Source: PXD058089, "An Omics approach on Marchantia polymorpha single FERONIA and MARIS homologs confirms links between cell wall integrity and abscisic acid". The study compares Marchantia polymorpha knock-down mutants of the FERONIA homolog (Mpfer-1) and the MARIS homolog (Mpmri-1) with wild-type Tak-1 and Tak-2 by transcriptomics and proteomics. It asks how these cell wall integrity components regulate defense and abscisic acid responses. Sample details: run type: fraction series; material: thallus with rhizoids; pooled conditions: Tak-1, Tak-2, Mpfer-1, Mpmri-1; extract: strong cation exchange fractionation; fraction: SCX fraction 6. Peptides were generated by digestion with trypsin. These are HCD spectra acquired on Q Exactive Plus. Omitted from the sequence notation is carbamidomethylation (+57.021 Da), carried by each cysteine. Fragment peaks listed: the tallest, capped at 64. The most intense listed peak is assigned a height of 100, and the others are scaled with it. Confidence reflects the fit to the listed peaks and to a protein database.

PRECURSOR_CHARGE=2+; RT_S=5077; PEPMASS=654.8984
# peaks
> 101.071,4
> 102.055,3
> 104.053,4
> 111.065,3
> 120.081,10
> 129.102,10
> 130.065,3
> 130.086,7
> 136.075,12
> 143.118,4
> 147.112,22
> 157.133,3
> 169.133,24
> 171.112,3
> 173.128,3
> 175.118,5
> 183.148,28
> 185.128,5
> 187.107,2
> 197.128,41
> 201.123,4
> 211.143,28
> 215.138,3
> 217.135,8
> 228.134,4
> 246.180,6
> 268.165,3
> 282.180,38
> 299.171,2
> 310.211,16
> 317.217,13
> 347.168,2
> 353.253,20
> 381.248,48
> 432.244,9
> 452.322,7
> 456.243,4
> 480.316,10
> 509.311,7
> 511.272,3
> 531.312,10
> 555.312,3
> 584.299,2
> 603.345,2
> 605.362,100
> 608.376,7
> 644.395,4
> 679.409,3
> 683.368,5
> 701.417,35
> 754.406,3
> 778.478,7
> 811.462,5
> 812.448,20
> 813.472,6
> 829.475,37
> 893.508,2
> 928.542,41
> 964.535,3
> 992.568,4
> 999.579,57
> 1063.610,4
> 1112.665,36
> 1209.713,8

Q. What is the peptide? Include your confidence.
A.
  VPLAVQGIVDAVK [0.99]

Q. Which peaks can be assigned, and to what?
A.
  605.36 y12^2
  999.58 y10
  381.25 b4
  197.13 b2
  928.54 y9
  282.18 internal-PLA
  829.48 y8
  1112.67 y11
  701.42 y7
  211.14 internal-PL
  183.15 internal-PL-28
  169.13 a2
  147.11 y1
  812.45 y8-17
  353.25 a4
  310.21 b3
  317.22 y3
  531.31 y5
  480.32 b5
  129.10 y1-18
  432.24 y4
  1209.71 y12
  130.09 y1-17
  452.32 a5
  778.48 b8
  608.38 b6
  246.18 y2
  811.46 y8-18
  185.13 internal-LA
  228.13 internal-VQ
  101.07 immonium Q
  143.12 internal-AV-28
  1063.61 b11
  992.57 b10
  644.40 y6
  171.11 internal-AV
  157.13 internal-LA-28
  299.17 internal-AVQ

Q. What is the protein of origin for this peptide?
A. GDSL esterase/lipase (MARPO_0077s0034, A0A2R6WLI3), residues 208 to 220.